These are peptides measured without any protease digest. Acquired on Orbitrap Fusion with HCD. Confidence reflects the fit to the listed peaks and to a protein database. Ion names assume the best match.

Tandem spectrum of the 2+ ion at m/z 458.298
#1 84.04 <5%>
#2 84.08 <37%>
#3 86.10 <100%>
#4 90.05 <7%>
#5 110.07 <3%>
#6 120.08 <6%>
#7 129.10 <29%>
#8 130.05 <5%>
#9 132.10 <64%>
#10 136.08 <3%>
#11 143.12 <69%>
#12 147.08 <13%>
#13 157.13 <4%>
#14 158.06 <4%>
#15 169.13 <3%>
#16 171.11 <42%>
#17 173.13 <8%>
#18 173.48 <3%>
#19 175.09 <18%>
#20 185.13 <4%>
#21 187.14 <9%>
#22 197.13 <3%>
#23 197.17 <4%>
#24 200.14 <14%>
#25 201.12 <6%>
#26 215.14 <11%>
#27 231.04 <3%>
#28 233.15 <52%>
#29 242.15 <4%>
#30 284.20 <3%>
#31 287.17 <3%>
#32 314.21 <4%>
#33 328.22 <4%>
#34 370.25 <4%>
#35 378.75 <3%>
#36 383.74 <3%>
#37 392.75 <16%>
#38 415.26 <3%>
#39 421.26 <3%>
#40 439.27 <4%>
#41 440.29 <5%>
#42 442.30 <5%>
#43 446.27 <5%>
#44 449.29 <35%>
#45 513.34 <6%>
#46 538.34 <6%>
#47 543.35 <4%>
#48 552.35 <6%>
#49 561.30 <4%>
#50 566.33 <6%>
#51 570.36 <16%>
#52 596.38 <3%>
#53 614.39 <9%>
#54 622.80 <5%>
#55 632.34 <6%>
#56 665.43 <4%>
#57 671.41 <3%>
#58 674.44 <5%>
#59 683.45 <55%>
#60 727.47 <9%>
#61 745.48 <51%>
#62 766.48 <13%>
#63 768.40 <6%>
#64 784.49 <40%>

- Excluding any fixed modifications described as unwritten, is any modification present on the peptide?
  No.

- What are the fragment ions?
  * 132.10 = y1 +L
* 233.15 = y2 +T
* 674.44 = y6
* 745.48 = y7 +A
* 171.11 = b2 +AV
* 242.15 = b3 +A
* 370.25 = b4 +K
* 570.36 = b6 +SI
* 683.45 = b7 +L
* 784.49 = b8 +T
* 392.75 = b8^2
* 215.14 = y2-H2O
* 328.22 = y3-H2O
* 727.47 = y7-H2O
* 439.27 = b5-H2O
* 552.35 = b6-H2O
* 665.43 = b7-H2O
* 766.48 = b8-H2O
* 383.74 = b8-H2O^2
* 143.12 = a2
* 449.29 = precursor-H2O^2
* 173.13 = internal SI-CO
* 200.14 = internal AK
* 201.12 = internal SI
* 287.17 = internal AKS
* 314.21 = internal SIL
* 415.26 = internal SILT
* 442.30 = internal KSIL
* 84.08 = imm(K-NH3)
* 86.10 = imm(L/I)

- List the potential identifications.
  AVAKSILTL 99%

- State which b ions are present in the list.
  b2, b3, b4, b6, b7 and b8.